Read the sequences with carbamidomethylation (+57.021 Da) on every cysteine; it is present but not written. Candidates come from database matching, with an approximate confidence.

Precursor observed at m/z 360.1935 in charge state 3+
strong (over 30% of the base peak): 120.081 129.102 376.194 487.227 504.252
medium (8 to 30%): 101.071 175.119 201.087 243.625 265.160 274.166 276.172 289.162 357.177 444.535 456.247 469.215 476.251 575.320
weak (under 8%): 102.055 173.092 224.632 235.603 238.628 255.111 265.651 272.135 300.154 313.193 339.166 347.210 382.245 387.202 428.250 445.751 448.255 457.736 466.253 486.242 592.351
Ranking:
  FKAEVQSNR (confidence 99%)
Modifications: none | Chemical formula: C46H75N15O15 | Intensity explained: 77%
Peak identities: 175.119 = y1, 289.162 = y2, 376.194 = y3, 504.252 = y4, 466.253 = y8++, 276.172 = b2, 347.210 = b3, 476.251 = b4, 238.628 = b4++, 575.320 = b5, 272.135 = y2-NH3, 486.242 = y4-H2O, 487.227 = y4-NH3, 243.625 = y4-H2O++, 457.736 = y8-NH3++, 448.255 = a4, 173.092 = internal AE-CO, 201.087 = internal AE, 300.154 = internal AEV, 339.166 = internal EVQ-H2O, 357.177 = internal EVQ, 428.250 = internal KAEV, 101.071 = imm(Q), 102.055 = imm(E), 120.081 = imm(F)

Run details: Sample: Homo sapiens. Digestion of the proteins employed trypsin. Fragmentation mode: HCD.